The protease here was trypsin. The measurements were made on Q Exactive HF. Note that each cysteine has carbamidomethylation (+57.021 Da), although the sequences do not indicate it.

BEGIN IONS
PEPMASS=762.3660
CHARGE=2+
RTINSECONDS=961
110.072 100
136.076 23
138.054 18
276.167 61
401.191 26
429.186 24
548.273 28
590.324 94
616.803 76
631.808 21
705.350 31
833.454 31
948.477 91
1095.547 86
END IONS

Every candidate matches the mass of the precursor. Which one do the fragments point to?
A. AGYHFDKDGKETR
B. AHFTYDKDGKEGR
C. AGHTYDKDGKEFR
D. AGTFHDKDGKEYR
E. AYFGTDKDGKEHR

Option A: AGYHFDKDGKETR. For the b and y ions, the match counts are 9 for A, 0 for B, 0 for C, 0 for D and 0 for E.

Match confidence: 0.99
Peak labels:
276.167  y2
590.324  y5
705.350  y6
833.454  y7
948.477  y8
1095.547  y9
548.273  y9++
616.803  y10++
429.186  b4
401.191  b7-H2O++
110.072  imm(H)
136.076  imm(Y)